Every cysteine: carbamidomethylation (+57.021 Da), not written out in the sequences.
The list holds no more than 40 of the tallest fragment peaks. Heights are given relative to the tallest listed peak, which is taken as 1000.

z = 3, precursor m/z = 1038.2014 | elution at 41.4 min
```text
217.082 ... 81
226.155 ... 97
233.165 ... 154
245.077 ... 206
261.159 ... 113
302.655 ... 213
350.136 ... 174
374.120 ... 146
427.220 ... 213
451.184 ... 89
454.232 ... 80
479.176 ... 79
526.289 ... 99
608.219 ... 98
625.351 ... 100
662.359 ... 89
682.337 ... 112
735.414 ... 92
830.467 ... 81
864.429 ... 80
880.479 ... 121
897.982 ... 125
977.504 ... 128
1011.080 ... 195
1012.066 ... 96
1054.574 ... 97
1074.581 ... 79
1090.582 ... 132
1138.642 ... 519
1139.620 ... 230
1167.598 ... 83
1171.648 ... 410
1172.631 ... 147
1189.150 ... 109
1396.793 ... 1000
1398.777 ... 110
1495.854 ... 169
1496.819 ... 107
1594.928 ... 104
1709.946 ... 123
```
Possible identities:
* YADEEQTPASPTIDVVPKPAEVIFGSPVR 0.99
Formula: C140H218N34O46 | Calculated monoisotopic mass: 3111.5764 Da | Observed mass: 3111.582 Da
Peak assignments: 217.082 -> int. DE-28 | 226.155 -> int. PK | 233.165 -> int. IF-28 | 245.077 -> int. DE | 261.159 -> int. IF | 350.136 -> b3 | 374.120 -> int. DEE | 427.220 -> int. PTID | 451.184 -> a4 | 454.232 -> int. PASPT | 479.176 -> b4 | 526.289 -> int. PTIDV | 608.219 -> b5 | 625.351 -> int. PTIDVV | 662.359 -> y6 | 1011.080 -> y19^2 | 1054.574 -> y20^2 | 1074.581 -> y10 | 1138.642 -> y22^2 | 1171.648 -> y11 | 1189.150 -> y23^2 | 1396.793 -> y13 | 1495.854 -> y14 | 1594.928 -> y15 | 1709.946 -> y16

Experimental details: Species sampled: Echinococcus multilocularis. Experimental condition: material: metacestode vesicle tissue; method: nanoLC C18, Q Exactive, data-dependent label-free. The digest was prepared with trypsin. The peptide ions were fragmented by HCD.